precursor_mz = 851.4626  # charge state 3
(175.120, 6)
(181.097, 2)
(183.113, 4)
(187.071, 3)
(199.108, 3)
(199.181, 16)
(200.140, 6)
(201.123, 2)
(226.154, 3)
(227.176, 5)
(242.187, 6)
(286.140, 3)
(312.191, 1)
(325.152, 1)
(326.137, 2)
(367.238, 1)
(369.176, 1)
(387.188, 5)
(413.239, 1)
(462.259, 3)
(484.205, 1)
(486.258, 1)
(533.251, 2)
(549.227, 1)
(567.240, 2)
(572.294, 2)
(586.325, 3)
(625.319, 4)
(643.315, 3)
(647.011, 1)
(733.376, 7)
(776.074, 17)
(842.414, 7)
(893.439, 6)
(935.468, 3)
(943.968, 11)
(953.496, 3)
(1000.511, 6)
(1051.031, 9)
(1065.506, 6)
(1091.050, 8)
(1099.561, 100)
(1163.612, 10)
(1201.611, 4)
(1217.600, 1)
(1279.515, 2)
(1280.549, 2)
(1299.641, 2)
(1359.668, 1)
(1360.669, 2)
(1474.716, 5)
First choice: IIKPTLTQESAAYIAEEYSRLR
Match confidence: 90%
Elemental formula: C114H186N30O36
Monoisotopic mass: 2551.3646 Da
Share of listed intensity explained: 72%
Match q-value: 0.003
Source protein: DNA replication licensing factor MCM3 (Mcm3, P25206)
Species: Mus musculus
Residues whose order the peaks leave open: Q8-L21
Explained peaks: 175.120 [y1], 181.097 [internal PT-H2O], 199.108 [internal PT], 199.181 [a2], 226.154 [internal KP], 227.176 [b2], 242.187 [internal IK], 312.191 [internal PTL], 413.239 [internal PTLT], 733.376 [y19^3], 776.074 [y20^3], 893.439 [y15^2], 935.468 [y7-NH3], 943.968 [y16^2], 1000.511 [y17^2], 1051.031 [y18^2], 1091.050 [y19-NH3^2], 1099.561 [y19^2], 1163.612 [y20^2]

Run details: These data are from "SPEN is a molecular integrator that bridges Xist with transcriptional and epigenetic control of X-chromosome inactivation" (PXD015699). Sample: Mus musculus. Experimental condition: material: nuclear extract; extract: GFP-trap immunoprecipitate. The enzyme used for digestion was trypsin. The mass spectrometer used was Q Exactive HF-X, with HCD as the fragmentation method.